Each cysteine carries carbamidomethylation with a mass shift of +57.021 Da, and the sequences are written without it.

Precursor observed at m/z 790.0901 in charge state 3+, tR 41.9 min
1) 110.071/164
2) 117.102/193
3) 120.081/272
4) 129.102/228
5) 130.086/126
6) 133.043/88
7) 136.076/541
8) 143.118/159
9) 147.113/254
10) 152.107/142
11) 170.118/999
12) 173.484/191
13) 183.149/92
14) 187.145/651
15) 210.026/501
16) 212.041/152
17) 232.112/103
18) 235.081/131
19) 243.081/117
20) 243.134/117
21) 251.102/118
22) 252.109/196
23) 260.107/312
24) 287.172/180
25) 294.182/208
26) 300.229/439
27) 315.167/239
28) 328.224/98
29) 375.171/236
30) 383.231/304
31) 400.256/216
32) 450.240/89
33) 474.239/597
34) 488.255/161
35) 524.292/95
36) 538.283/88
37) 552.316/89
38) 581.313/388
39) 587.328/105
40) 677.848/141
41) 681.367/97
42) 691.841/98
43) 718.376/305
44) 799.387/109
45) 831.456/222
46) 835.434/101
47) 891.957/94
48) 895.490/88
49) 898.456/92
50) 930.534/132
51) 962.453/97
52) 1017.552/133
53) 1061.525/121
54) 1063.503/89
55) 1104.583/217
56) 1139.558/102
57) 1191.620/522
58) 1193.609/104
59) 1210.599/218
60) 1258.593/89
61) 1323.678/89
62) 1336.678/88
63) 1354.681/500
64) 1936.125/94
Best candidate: VCK[hydroxyisobutyryl]ILGSGIYSSSVLHGMVFK - highly likely, 90%
Modified residues: hydroxyisobutyrylation on K3 | Calculated mass: 2367.2331 Da | Precursor mass error: +6.5 ppm | Share of listed intensity explained: 53% | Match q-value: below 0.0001 | Observed mass: 2367.248 Da
Fragment ions:
- 474.239: b3
- 136.076: Imm-Y
- 1191.620: y11
- 1354.681: y12
- 300.229: int K[hydroxyisobutyryl]I-CO
- 581.313: y5
- 260.107: b2
- 718.376: y6
- 120.081: Imm-F
- 147.113: y1
- 315.167: int LGSG
- 375.171: int CK[hydroxyisobutyryl]
- 129.102: y1-H2O
- 831.456: y7
- 1104.583: y10
- 294.182: y2
- 110.071: Imm-H
- 488.255: int CK[hydroxyisobutyryl]I
- 677.848: y12(2+)
- 1017.552: y9
- 930.534: y8
- 130.086: y1-NH3
- 251.102: int YS
- 587.328: b4
- 232.112: a2
- 328.224: int K[hydroxyisobutyryl]I
- 524.292: y4
- 1336.678: y12-H2O
- 133.043: Imm-C(cam)

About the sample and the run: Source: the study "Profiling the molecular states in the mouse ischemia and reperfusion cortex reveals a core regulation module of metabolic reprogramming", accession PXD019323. Origin (species): Mus musculus. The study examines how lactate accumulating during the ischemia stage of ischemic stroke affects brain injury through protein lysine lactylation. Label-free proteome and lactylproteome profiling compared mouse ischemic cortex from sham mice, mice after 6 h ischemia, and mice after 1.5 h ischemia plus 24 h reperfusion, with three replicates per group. The protein sample was treated with trypsin for digestion. Fragmentation by HCD; spectra measured on Q Exactive Plus.